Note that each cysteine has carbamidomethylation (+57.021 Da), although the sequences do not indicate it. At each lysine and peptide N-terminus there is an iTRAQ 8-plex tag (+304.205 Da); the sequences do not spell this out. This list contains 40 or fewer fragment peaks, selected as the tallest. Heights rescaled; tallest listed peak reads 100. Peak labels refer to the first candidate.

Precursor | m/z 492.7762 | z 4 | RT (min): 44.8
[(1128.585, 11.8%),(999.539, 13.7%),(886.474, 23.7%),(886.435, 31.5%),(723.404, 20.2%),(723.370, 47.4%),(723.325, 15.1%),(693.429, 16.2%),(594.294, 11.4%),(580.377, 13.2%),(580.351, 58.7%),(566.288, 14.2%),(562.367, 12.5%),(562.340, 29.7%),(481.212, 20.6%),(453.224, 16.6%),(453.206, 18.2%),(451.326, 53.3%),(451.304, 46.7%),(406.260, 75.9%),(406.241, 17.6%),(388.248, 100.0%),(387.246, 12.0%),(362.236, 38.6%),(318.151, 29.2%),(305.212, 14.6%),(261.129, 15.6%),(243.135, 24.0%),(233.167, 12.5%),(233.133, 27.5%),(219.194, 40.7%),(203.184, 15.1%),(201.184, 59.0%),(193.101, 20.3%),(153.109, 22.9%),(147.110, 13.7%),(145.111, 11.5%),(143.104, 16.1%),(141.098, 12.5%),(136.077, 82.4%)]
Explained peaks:
y1+ 451.326
y2+ 580.351
b1+ 406.260
b4+ 723.404
b5+ 886.474
b6+ 999.539
b7+ 1128.585
y2-H2O+ 562.340
int(PYGY) 481.212
int(PYGYL) 594.294
imm. Y 136.077
tag ion 305.212
First choice: TPYGYLEFLEK (99%)
Modified residues: only the fixed ones; Molecular formula: C80[13C]14H142N18[15N]2O25; Theoretical neutral mass: 1967.0865 Da; Mass error: -5.5 ppm; Intensity explained: 37%; Bond coverage: 7 of 10; Neutral mass: 1967.076 Da; Residues the ladder does not order: P2-G4, F8-L9

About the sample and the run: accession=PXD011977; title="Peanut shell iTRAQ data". Organism: Arachis hypogaea. Experimental condition: run type: fraction series; material: shell; extract: high-pH reversed-phase peptide fraction; itraq channels: mixed treatment conditions. Proteolytic enzyme: trypsin. Instrument = TripleTOF 5600.